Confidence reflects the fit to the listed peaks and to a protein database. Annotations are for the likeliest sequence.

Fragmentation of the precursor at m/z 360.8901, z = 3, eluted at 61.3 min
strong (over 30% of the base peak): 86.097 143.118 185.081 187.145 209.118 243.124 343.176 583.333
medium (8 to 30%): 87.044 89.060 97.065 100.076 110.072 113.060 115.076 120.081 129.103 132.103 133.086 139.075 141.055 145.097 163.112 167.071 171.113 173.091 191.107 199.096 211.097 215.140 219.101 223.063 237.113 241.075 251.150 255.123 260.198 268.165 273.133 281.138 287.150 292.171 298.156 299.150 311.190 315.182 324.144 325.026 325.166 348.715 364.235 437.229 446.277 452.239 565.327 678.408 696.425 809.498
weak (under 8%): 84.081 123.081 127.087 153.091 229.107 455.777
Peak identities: 84.081 [imm. K-NH3], 86.097 [imm. L/I], 110.072 [imm. H], 132.103 [y1], 143.118 [a2], 171.113 [b2], 260.198 [y2], 292.171 [y4(2+)], 348.715 [y5(2+)], 364.235 [internal ILH], 437.229 [internal LHW], 446.277 [y3], 452.239 [internal HWK], 455.777 [y7(2+)], 565.327 [y4-H2O], 583.333 [y4], 696.425 [y5], 809.498 [y6]
Putative peptide: VATILHWKL
Confidence in the match: confident, 99%
Close rivals: none close
Elemental formula: C53H85N13O11
Theoretical neutral mass: 1079.6492 Da
Precursor mass error: -0.6 ppm
Explained intensity: 30%
Cleavages seen: 7 of 8
Protein match: Beta carbonic anhydrase 1, chloroplastic (BCA1, P27140)
Location: 339-347
Neutral mass: 1079.648 Da
Cleavage: one end was not made by the enzyme
Residues whose order the peaks leave open: V1-A2

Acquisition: The sample analysed here came from Arabidopsis thaliana. Leaf powder extracted in 1% TFA, pH adjusted, C18 cleanup, Superdex Peptide size fractionation, C18 ZipTip desalting; nanoUHPLC 95 min gradient 8-40% ACN, Q Exactive HF DDA, top 20. Experimental condition: material: Leaf; genotype: wild type; treatment: salicylic acid. Digestion of the proteins employed trypsin. Mass spectrometer used: Q Exactive HF.